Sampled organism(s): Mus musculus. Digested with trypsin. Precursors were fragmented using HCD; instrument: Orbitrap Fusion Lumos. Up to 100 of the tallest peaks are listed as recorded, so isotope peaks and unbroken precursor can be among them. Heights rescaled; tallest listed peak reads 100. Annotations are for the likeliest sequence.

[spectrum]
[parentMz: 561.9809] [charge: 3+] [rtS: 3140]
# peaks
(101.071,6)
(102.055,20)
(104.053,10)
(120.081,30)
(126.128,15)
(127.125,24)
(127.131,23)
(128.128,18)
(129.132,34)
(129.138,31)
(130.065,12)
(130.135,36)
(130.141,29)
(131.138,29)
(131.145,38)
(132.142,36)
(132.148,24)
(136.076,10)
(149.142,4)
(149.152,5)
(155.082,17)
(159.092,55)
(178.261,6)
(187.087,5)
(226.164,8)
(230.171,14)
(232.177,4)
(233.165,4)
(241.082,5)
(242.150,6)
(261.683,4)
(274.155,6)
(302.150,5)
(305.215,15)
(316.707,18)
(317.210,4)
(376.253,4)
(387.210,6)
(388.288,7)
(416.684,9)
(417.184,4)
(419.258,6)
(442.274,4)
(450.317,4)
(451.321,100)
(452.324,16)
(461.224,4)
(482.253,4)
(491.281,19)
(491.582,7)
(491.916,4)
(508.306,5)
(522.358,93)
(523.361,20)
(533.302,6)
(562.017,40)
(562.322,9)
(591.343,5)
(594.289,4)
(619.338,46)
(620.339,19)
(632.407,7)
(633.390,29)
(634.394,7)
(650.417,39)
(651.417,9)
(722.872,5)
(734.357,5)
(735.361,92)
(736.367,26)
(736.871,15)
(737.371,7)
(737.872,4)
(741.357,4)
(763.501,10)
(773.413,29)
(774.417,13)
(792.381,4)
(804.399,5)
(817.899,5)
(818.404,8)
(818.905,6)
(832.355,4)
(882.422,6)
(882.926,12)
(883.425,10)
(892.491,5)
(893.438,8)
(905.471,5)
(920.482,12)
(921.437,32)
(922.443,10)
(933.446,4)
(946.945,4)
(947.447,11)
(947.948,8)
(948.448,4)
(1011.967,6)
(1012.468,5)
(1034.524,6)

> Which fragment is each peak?
mz,ion
451.321,y_1
226.164,y_1(2+)
522.358,y_2
261.683,y_2(2+)
650.417,y_3
763.501,y_4
419.258,b_1
533.302,b_2
735.361,b_4
921.437,b_5
1034.524,b_6
632.407,y_3-H2O
633.390,y_3-NH3
242.150,int(LQ)
101.071,imm Q
159.092,imm W
305.215,cleaved tag
126.128,tag reporter
127.125,tag reporter
127.131,tag reporter
128.128,tag reporter
129.132,tag reporter
129.138,tag reporter
130.135,tag reporter
130.141,tag reporter
131.138,tag reporter
131.145,tag reporter
132.142,tag reporter
132.148,tag reporter
452.324,y_1 M+1
523.361,y_2 M+1
634.394,y_3-NH3 M+1
651.417,y_3 M+1
736.367,b_4 M+1
737.371,b_4 M+2
922.443,b_5 M+1

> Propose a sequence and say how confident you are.
1) [+304.2071]-NNSDWLQAK[+304.2071]	near certain, 99%